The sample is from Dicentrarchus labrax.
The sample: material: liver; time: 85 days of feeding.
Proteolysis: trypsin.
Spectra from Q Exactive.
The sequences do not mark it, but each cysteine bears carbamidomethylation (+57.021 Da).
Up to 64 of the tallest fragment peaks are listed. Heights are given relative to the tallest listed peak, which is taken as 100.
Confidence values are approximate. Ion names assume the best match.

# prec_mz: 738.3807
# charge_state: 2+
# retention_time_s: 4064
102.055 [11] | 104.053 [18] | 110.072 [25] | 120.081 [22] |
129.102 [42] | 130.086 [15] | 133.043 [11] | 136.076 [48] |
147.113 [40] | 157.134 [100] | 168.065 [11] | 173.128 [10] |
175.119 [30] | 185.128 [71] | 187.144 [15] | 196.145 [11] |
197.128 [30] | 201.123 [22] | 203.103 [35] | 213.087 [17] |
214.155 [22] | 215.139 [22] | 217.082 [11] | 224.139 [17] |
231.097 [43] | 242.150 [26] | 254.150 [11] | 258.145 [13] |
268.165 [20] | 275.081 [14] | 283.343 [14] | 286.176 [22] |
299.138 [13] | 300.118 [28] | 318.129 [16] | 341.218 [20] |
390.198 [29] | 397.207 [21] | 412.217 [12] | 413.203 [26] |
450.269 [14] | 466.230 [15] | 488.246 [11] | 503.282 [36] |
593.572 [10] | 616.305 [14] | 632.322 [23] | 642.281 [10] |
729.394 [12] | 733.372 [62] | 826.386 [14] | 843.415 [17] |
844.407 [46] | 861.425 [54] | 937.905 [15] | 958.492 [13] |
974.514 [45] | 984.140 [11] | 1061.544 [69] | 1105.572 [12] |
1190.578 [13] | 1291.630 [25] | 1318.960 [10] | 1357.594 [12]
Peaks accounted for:
| m/z | ion |
|---|---|
| 147.113 | y1 |
| 390.198 | y3 |
| 503.282 | y4 |
| 632.322 | y5 |
| 733.372 | y6 |
| 861.425 | y7 |
| 974.514 | y8 |
| 1061.544 | y9 |
| 1190.578 | y10 |
| 1291.630 | y11 |
| 185.128 | b2 |
| 286.176 | b3 |
| 129.102 | y1-H2O |
| 130.086 | y1-NH3 |
| 258.145 | y2-H2O |
| 843.415 | y7-H2O |
| 844.407 | y7-NH3 |
| 268.165 | b3-H2O |
| 397.207 | b4-H2O |
| 157.134 | a2 |
| 173.128 | int. SL-CO |
| 187.144 | int. LT-CO |
| 197.128 | int. LT-H2O |
| 201.123 | int. SL |
| 203.103 | int. TE-CO |
| 213.087 | int. TE-H2O |
| 214.155 | int. LQ-CO |
| 215.139 | int. LT |
| 217.082 | int. ES |
| 231.097 | int. TE |
| 242.150 | int. LQ |
| 300.118 | int. TES-H2O |
| 318.129 | int. TES |
| 102.055 | E immonium |
ID: ALTESLQTELNEK
Probability correct: 99%
Other candidates: nothing close
Mods: none; Share of listed intensity explained: 69%; Backbone bonds with an ion: 10 of 12; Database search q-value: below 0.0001; Species: Dicentrarchus labrax; Order not fixed by the main ion series: A1-L2, N11-E12